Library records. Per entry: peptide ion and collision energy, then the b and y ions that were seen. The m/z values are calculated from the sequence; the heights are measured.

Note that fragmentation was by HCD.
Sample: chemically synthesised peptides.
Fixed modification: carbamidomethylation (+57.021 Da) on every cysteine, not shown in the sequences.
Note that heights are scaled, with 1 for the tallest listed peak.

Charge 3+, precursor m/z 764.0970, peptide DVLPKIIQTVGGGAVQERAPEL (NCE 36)
mz[215.103] = 1.00 [b2]
mz[842.437] = 0.85 [y7]
mz[1183.607] = 0.78 [y12]
mz[358.197] = 0.55 [y3]
mz[714.378] = 0.49 [y6]
mz[941.505] = 0.47 [y8]
mz[328.187] = 0.34 [b3]
mz[585.336] = 0.32 [y5]
mz[666.419] = 0.23 [b6]
mz[1126.585] = 0.21 [y11]
mz[132.102] = 0.18 [y1]
mz[779.503] = 0.17 [b7]
mz[1008.609] = 0.16 [b9]
mz[504.808] = 0.15 [b9^2]
mz[907.561] = 0.13 [b8]
mz[1069.564] = 0.12 [y10]
mz[1012.542] = 0.10 [y9]
mz[429.234] = 0.09 [y4]
mz[582.853] = 0.07 [b11^2]
mz[931.528] = 0.07 [b18^2]
mz[967.047] = 0.07 [b19^2]
mz[1282.675] = 0.06 [y13]
mz[611.364] = 0.06 [b12^2]
mz[982.052] = 0.05 [y19^2]
mz[471.256] = 0.05 [y8^2]
mz[639.874] = 0.04 [b13^2]
mz[454.284] = 0.03 [b8^2]
mz[261.145] = 0.03 [y2]
mz[421.722] = 0.03 [y7^2]

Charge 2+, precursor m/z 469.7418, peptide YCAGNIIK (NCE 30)
mz[615.382] = 1.00 [y6]
mz[775.413] = 0.63 [y7]
mz[544.345] = 0.23 [y5]
mz[324.101] = 0.21 [b2]
mz[147.113] = 0.17 [y1]
mz[260.197] = 0.15 [y2]
mz[388.210] = 0.13 [y7^2]
mz[679.287] = 0.06 [b6]
mz[244.166] = 0.04 [y4^2]
mz[566.203] = 0.03 [b5]
mz[373.281] = 0.03 [y3]
mz[487.324] = 0.02 [y4]
mz[395.138] = 0.01 [b3]

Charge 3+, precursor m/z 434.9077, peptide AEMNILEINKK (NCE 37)
mz[744.461] = 1.00 [y6]
mz[631.377] = 0.78 [y5]
mz[201.087] = 0.77 [b2]
mz[389.251] = 0.65 [y3]
mz[502.335] = 0.61 [y4]
mz[275.208] = 0.52 [y2]
mz[147.113] = 0.40 [y1]
mz[446.170] = 0.23 [b4]
mz[857.545] = 0.23 [y7]
mz[971.588] = 0.16 [y8]
mz[559.254] = 0.15 [b5]
mz[332.127] = 0.15 [b3]
mz[372.734] = 0.06 [y6^2]
mz[429.276] = 0.03 [y7^2]

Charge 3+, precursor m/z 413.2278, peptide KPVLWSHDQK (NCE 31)
mz[555.291] = 1.00 [y9^2]
mz[913.453] = 0.91 [y7]
mz[800.369] = 0.67 [y6]
mz[614.289] = 0.62 [y5]
mz[275.171] = 0.46 [y2]
mz[527.257] = 0.37 [y4]
mz[482.256] = 0.37 [b8^2]
mz[390.198] = 0.29 [y3]
mz[457.230] = 0.27 [y7^2]
mz[438.307] = 0.24 [b4]
mz[147.113] = 0.23 [y1]
mz[506.764] = 0.19 [y8^2]
mz[1012.521] = 0.17 [y8]
mz[546.285] = 0.15 [b9^2]
mz[325.223] = 0.13 [b3]
mz[264.132] = 0.12 [y4^2]
mz[400.688] = 0.11 [y6^2]
mz[226.155] = 0.11 [b2]
mz[307.648] = 0.08 [y5^2]
mz[711.419] = 0.07 [b6]
mz[624.387] = 0.07 [b5]
mz[424.742] = 0.04 [b7^2]

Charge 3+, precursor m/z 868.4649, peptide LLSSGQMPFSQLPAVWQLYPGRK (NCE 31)
mz[944.017] = 1.00 [y16^2]
mz[1314.732] = 0.85 [y11]
mz[457.288] = 0.65 [y4]
mz[227.175] = 0.51 [b2]
mz[620.352] = 0.42 [y5]
mz[1047.573] = 0.41 [y8]
mz[1009.538] = 0.34 [y17^2]
mz[657.870] = 0.29 [y11^2]
mz[733.436] = 0.25 [y6]
mz[1189.110] = 0.20 [y21^2]
mz[861.494] = 0.19 [y7]
mz[717.360] = 0.16 [b7]
mz[821.957] = 0.13 [y14^2]
mz[1427.816] = 0.11 [y12]
mz[1146.642] = 0.11 [y9]
mz[314.207] = 0.10 [b3]
mz[1102.078] = 0.10 [y19^2]
mz[586.320] = 0.10 [b6]
mz[1145.594] = 0.09 [y20^2]
mz[524.290] = 0.09 [y8^2]
mz[1073.567] = 0.07 [y18^2]
mz[714.411] = 0.07 [y12^2]
mz[1217.679] = 0.07 [y10]
mz[1289.656] = 0.05 [b12]
mz[1555.874] = 0.05 [y13]
mz[814.413] = 0.05 [b8]
mz[961.481] = 0.05 [b9]
mz[360.235] = 0.04 [y3]
mz[147.113] = 0.04 [y1]

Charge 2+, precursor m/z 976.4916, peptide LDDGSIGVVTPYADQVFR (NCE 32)
mz[1195.611] = 1.00 [y10]
mz[1351.700] = 1.00 [y12]
mz[995.495] = 0.89 [y8]
mz[1096.542] = 0.79 [y9]
mz[549.314] = 0.31 [y4]
mz[1294.679] = 0.19 [y11]
mz[1464.785] = 0.16 [y13]
mz[175.119] = 0.14 [y1]
mz[488.199] = 0.11 [b5]
mz[344.145] = 0.08 [b3]
mz[401.167] = 0.06 [b4]
mz[735.378] = 0.06 [y6]
mz[229.118] = 0.06 [b2]
mz[658.304] = 0.05 [b7]
mz[664.341] = 0.05 [y5]
mz[757.373] = 0.05 [b8]
mz[898.442] = 0.04 [y7]
mz[322.187] = 0.03 [y2]
mz[421.256] = 0.03 [y3]
mz[601.283] = 0.03 [b6]

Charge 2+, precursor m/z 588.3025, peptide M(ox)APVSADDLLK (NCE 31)
mz[957.525] = 1.00 [y9]
mz[479.266] = 0.45 [y9^2]
mz[219.080] = 0.39 [b2]
mz[761.404] = 0.37 [y7]
mz[860.472] = 0.14 [y8]
mz[674.372] = 0.10 [y6]
mz[147.113] = 0.08 [y1]
mz[1028.562] = 0.05 [y10]
mz[603.335] = 0.05 [y5]
mz[260.197] = 0.05 [y2]
mz[373.281] = 0.04 [y3]
mz[316.133] = 0.03 [b3]
mz[502.233] = 0.03 [b5]
mz[415.201] = 0.02 [b4]
mz[514.785] = 0.01 [y10^2]
mz[916.408] = 0.01 [b9]
mz[337.690] = 0.01 [y6^2]

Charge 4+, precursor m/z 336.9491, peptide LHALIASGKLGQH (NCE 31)
mz[322.187] = 1.00 [b3]
mz[156.077] = 0.89 [y1]
mz[251.150] = 0.49 [b2]
mz[435.271] = 0.36 [b4]
mz[363.698] = 0.34 [y7^2]
mz[454.241] = 0.24 [y4]
mz[341.157] = 0.21 [y3]
mz[399.217] = 0.12 [y8^2]
mz[320.182] = 0.11 [y6^2]
mz[639.357] = 0.10 [y6]
mz[304.175] = 0.07 [y9^3]
mz[548.355] = 0.06 [b5]
mz[291.672] = 0.05 [y5^2]
mz[726.389] = 0.05 [y7]
mz[582.336] = 0.04 [y5]
mz[284.135] = 0.02 [y2]

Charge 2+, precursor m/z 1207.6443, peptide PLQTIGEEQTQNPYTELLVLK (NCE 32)
mz[339.203] = 1.00 [b3]
mz[440.250] = 0.65 [b4]
mz[1075.640] = 0.48 [y9]
mz[211.144] = 0.29 [b2]
mz[260.197] = 0.27 [y2]
mz[359.265] = 0.22 [y3]
mz[472.349] = 0.20 [y4]
mz[553.334] = 0.18 [b5]
mz[1189.683] = 0.18 [y10]
mz[1339.649] = 0.18 [b12]
mz[585.433] = 0.16 [y5]
mz[1861.954] = 0.15 [y16]
mz[815.524] = 0.14 [y7]
mz[1418.789] = 0.14 [y12]
mz[147.113] = 0.13 [y1]
mz[739.398] = 0.12 [b7]
mz[868.441] = 0.11 [b8]
mz[714.476] = 0.11 [y6]
mz[1546.848] = 0.09 [y13]
mz[1225.606] = 0.09 [b11]
mz[996.500] = 0.08 [b9]
mz[1317.741] = 0.08 [y11]
mz[1675.890] = 0.08 [y14]
mz[1097.547] = 0.06 [b10]
mz[610.356] = 0.05 [b6]
mz[1804.933] = 0.04 [y15]
mz[931.481] = 0.04 [y16^2]

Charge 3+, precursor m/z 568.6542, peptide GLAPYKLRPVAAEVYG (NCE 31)
mz[683.896] = 1.00 [b13^2]
mz[733.430] = 0.47 [b14^2]
mz[239.103] = 0.44 [y2]
mz[171.113] = 0.12 [b2]
mz[619.374] = 0.09 [b12^2]
mz[242.150] = 0.09 [b3]
mz[1366.784] = 0.06 [b13]
mz[498.803] = 0.05 [b9^2]
mz[583.856] = 0.03 [b11^2]
mz[548.337] = 0.02 [b10^2]
mz[339.203] = 0.02 [b4]
mz[899.546] = 0.02 [b8]
mz[502.266] = 0.01 [b5]
mz[996.599] = 0.01 [b9]
mz[743.445] = 0.01 [b7]
mz[338.171] = 0.01 [y3]
mz[1237.742] = 0.01 [b12]
mz[814.962] = 0.01 [b15^2]
mz[630.361] = 0.01 [b6]

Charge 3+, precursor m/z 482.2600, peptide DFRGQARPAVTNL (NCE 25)
mz[549.794] = 1.00 [b10^2]
mz[657.339] = 0.79 [b12^2]
mz[600.318] = 0.43 [b11^2]
mz[500.260] = 0.23 [b9^2]
mz[132.102] = 0.14 [y1]
mz[246.145] = 0.05 [y2]
mz[416.215] = 0.03 [b7^2]
mz[347.193] = 0.01 [y3]